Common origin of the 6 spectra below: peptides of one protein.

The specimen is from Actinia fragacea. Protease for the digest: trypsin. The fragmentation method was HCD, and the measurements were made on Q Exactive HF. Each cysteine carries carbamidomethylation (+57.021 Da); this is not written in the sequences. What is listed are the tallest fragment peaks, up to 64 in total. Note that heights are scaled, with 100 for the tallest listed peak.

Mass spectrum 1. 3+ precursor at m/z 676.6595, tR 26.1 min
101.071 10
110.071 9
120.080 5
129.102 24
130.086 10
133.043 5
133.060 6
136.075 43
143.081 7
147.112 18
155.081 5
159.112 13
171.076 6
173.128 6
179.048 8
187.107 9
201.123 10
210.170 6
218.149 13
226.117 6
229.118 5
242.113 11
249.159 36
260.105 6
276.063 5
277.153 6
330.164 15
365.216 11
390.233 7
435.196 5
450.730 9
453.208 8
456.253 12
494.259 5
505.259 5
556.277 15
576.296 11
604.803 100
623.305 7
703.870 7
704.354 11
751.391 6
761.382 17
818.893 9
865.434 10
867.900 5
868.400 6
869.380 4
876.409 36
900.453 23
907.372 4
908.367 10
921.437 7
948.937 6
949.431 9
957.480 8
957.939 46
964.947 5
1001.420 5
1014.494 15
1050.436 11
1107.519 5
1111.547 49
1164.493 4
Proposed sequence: VSSYYHALTSSQQADTAAK, very strong
Interpreted peaks: imm Q (101.071); imm H (110.071); y1-H2O (129.102); y1-NH3 (130.086); imm Y (136.075); y1 (147.112); a2 (159.112); b2 (187.107); y2-NH3 (201.123); y2 (218.149); y4 (390.233); y5 (505.259); y6 (576.296); y7 (704.354); b8 (921.437); y18++ (964.947); y11 (1107.519)

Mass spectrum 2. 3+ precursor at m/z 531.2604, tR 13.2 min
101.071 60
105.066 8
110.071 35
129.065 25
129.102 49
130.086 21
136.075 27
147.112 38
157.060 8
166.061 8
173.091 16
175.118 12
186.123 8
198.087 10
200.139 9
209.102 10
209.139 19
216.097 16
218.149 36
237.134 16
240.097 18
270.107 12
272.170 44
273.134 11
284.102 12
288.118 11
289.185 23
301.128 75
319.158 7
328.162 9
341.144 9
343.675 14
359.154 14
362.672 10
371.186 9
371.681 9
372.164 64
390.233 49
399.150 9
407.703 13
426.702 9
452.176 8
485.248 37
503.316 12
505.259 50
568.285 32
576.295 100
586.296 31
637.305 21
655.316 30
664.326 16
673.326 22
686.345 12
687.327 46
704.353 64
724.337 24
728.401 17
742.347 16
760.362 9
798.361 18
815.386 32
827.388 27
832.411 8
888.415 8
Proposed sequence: YHALTSSQQADTAAK, very strong
Interpreted peaks: imm Q (101.071); imm H (110.071); y1-H2O (129.102); y1-NH3 (130.086); imm Y (136.075); y1 (147.112); int TA (173.091); int SQ-H2O (198.087); y2-H2O (200.139); int HA (209.102); int SQ (216.097); y2 (218.149); int ADT-H2O (270.107); a2 (273.134); int ADT (288.118); y3 (289.185); b2 (301.128); b6-H2O++ (328.162); y7-H2O++ (343.675); int ADTA (359.154); b7-H2O++ (371.681); b3 (372.164); y4 (390.233); y8-H2O++ (407.703); b4 (485.248); y5 (505.259); b5-H2O (568.285); y6 (576.295); b5 (586.296); b6-H2O (655.316); b6 (673.326); y7-H2O (686.345); y7-NH3 (687.327); y7 (704.353); b7-H2O (742.347); b7 (760.362); y8-NH3 (815.386); y8 (832.411); b8 (888.415)

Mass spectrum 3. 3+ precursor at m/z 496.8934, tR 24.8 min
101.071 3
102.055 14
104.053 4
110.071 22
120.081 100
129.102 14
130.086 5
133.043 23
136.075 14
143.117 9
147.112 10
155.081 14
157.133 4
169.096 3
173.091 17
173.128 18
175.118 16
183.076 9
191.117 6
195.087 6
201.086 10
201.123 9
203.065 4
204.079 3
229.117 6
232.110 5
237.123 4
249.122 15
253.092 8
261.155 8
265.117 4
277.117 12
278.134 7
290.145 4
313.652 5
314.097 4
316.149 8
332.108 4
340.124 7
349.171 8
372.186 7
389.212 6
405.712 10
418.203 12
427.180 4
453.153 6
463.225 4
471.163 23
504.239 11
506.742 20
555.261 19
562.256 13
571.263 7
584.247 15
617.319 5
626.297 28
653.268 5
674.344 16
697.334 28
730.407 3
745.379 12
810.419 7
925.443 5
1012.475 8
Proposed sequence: EAFESDLAAHQDR, very strong
Interpreted peaks: imm Q (101.071); a1 (102.055); imm H (110.071); imm F (120.081); a2 (173.091); y1 (175.118); b2-H2O (183.076); b2 (201.086); int DL-CO (201.123); int SD (203.065); int DL (229.117); int FE-CO (249.122); int FE (277.117); y4++ (278.134); y2 (290.145); y5++ (313.652); int ESD-H2O (314.097); int SDL (316.149); int ESD (332.108); y6++ (349.171); y7++ (405.712); y3 (418.203); y8++ (463.225); y9++ (506.742); y4 (555.261); y10-H2O++ (562.256); y10++ (571.263); y5 (626.297); y6 (697.334); y7 (810.419); y8 (925.443); y9 (1012.475)

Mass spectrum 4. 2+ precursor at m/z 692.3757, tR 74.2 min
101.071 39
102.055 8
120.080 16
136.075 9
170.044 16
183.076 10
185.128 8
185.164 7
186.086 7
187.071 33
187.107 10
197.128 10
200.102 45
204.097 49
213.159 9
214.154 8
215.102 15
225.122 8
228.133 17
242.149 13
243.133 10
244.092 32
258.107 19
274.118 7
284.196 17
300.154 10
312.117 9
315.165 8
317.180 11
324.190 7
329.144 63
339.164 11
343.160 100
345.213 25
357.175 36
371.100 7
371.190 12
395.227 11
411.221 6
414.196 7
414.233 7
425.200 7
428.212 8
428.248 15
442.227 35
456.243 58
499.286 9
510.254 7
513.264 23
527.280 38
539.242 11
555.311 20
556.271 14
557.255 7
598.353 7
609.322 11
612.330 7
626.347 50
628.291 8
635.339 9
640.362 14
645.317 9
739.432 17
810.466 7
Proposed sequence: VDQIVAIAQELNA, very strong
Interpreted peaks: imm Q (101.071); imm E (102.055); y2-H2O (186.086); y2-NH3 (187.071); a2 (187.107); y2 (204.097); b2 (215.102); int IVA (284.196); y3-NH3 (300.154); a3 (315.165); y3 (317.180); int AQE (329.144); b3 (343.160); int DQI (357.175); int QEL (371.190); y4-H2O (428.212); a4 (428.248); int IAQE (442.227); b4 (456.243); b5 (555.311); y5-H2O (556.271); y5-NH3 (557.255); a6 (598.353); b6-NH3 (609.322); b6 (626.347); y6-NH3 (628.291); y6 (645.317); b7 (739.432); b8 (810.466)

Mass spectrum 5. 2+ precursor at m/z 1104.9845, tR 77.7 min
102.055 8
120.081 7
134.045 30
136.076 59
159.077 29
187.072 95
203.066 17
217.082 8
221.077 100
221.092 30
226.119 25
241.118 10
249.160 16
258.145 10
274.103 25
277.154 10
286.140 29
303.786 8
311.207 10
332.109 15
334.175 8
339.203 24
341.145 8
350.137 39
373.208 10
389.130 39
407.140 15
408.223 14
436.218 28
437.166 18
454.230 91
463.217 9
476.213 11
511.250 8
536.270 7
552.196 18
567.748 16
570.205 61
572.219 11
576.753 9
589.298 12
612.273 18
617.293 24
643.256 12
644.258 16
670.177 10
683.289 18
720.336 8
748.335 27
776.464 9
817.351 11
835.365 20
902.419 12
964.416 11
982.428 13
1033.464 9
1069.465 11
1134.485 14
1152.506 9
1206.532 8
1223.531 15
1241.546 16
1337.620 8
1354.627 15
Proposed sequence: DAVPGALDYMSFSTALYGESD, strong / DAVPAGLDYMSFSTALYGESD, very weak
Interpreted peaks (best match): imm E (102.055); imm F (120.081); y1 (134.045); imm Y (136.076); a2 (159.077); b2 (187.072); y2-H2O (203.066); int ES (217.082); y2 (221.077); int YG (221.092); int PGA (226.119); int LY-CO (249.160); a3 (258.145); int GES (274.103); int LY (277.154); b3 (286.140); y3-H2O (332.109); int LYG (334.175); int PGAL (339.203); int YGE (350.137); int STAL (373.208); y4-H2O (389.130); y4 (407.140); int YGES (437.166); int PGALD (454.230); int ALDY (463.217); b6 (511.250); y5-H2O (552.196); y5 (570.205); int PGALDY (617.293); y6 (683.289); b9 (902.419); b10 (1033.464)

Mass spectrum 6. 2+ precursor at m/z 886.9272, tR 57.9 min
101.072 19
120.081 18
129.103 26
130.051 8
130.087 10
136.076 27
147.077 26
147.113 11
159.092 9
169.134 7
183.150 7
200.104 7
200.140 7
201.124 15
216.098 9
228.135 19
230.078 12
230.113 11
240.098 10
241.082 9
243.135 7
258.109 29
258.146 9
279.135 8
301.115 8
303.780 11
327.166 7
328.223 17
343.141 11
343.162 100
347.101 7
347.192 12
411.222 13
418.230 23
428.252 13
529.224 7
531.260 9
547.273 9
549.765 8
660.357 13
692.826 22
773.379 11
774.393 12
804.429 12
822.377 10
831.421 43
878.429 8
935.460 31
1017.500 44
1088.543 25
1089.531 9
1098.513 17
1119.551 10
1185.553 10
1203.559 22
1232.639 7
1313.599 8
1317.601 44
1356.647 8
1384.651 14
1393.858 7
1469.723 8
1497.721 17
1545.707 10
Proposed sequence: INDINDAWGNLEAAEK, very strong
Interpreted peaks: y1-H2O (129.103); y1-NH3 (130.087); y1 (147.113); imm W (159.092); a2 (200.140); b2 (228.135); int ND (230.078); int LE (243.135); y2-H2O (258.146); int NDA (301.115); b3 (343.162); y3 (347.192); y4 (418.230); y5 (547.273); y6 (660.357); y7 (774.393); y8 (831.421); y9 (1017.500); y10 (1088.543); y11-H2O (1185.553); y11 (1203.559); y12 (1317.601); y14 (1545.707)

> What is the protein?
Alpha-actinin-1-like (LOC116297027, A0A6P8HXB0, Actinia tenebrosa).

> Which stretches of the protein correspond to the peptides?
VSSYYHALTSSQQADTAAK (237-255), YHALTSSQQADTAAK (241-255), INDINDAWGNLEAAEK (356-371), EAFESDLAAHQDR (433-445), VDQIVAIAQELNA (446-458), DAVPGALDYMSFSTALYGESD (859-879).

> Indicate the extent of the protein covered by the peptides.
82 of its 880 residues (9%).